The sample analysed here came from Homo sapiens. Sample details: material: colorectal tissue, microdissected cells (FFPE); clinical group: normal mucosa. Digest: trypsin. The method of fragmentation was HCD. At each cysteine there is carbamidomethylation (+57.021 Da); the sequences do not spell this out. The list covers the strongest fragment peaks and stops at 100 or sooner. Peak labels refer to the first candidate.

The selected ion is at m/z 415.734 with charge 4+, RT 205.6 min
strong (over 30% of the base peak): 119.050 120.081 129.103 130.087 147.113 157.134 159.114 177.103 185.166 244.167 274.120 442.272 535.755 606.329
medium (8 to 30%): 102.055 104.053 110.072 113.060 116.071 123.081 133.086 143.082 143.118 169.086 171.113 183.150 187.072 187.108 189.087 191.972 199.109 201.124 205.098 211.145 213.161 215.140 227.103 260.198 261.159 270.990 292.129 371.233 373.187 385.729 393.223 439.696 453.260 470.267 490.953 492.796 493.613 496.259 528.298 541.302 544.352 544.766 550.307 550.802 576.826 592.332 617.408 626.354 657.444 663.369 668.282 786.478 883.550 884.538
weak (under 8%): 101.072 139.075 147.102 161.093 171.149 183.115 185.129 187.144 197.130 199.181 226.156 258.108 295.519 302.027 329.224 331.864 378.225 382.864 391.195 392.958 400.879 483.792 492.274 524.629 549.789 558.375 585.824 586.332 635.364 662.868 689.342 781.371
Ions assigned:
| m/z | ion |
|---|---|
| 120.08 | imm(F) |
| 442.27 | y7++ |
| 129.10 | y1-H2O+ |
| 147.11 | y1+ |
| 177.10 | a2+ |
| 130.09 | y1-NH3+ |
| 274.12 | b3-H2O+ |
| 657.44 | y5+ |
| 883.55 | y7+ |
| 541.30 | y9-H2O++ |
| 492.80 | y8++ |
| 550.31 | y9++ |
| 373.19 | b4-H2O+ |
| 205.10 | b2+ |
| 292.13 | b3+ |
| 260.20 | y2+ |
| 786.48 | y6+ |
| 544.35 | y4+ |
| 102.06 | imm(E) |
| 576.83 | y10-H2O++ |
| 626.35 | y11-H2O++ |
| 483.79 | y8-H2O++ |
| 101.07 | imm(Q) |
| 635.36 | y11++ |
| 585.82 | y10++ |
| 391.20 | b4+ |
| 329.22 | y5++ |
Shortlist:
* GFSVVADTPELQRIK [99%]
PTMs: none
Molecular formula: C74H122N20O23
Bond coverage: 12 of 14
Organism: Homo sapiens